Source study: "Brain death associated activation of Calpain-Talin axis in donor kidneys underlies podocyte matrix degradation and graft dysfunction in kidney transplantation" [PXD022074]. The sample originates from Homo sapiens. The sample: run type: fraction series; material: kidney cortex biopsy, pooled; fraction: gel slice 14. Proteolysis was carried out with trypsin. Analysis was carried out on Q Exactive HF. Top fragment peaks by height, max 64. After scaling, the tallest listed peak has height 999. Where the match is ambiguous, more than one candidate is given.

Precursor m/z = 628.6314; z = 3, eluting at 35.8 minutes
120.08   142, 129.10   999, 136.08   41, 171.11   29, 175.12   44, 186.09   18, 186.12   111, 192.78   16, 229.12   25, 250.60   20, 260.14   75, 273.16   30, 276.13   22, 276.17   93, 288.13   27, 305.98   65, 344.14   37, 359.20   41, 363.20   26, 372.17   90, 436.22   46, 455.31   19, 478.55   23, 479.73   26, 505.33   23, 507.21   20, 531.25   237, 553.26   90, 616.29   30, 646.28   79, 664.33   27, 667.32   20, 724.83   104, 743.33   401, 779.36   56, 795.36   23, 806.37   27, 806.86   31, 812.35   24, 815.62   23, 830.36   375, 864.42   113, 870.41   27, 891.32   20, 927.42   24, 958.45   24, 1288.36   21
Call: SGKYDLDFKSPDD[Carbamidomethyl]PSR
Reliability: 90%
Competing matches: none in contention
Mods: carbamidomethylation on D13 | Calculated mass: 1882.8697 Da | Intensity explained: 59% | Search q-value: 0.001 | Protein: Alpha-enolase (ENO1, P06733) | Residues: 254-269 | Neutral mass: 1882.872 Da | Order not fixed by the main ion series: S1-G2, P14-S15
Ion assignments: {"120.08": "immonium F", "136.08": "immonium Y", "175.12": "y1", "186.12": "GK internal", "229.12": "DL internal", "273.16": "b3", "276.13": "b5^2", "276.17": "FK internal", "344.14": "DLD internal", "359.20": "y3", "363.20": "FKS internal", "372.17": "y6^2", "436.22": "b4", "479.73": "y8^2", "507.21": "YDLD internal", "531.25": "y4", "553.26": "y9^2", "646.28": "y5", "664.33": "b6", "667.32": "y11^2", "724.83": "y12^2", "743.33": "y6", "779.36": "b7", "806.37": "y13^2", "812.35": "y7-H2O", "830.36": "y7", "870.41": "y14^2", "958.45": "y8"}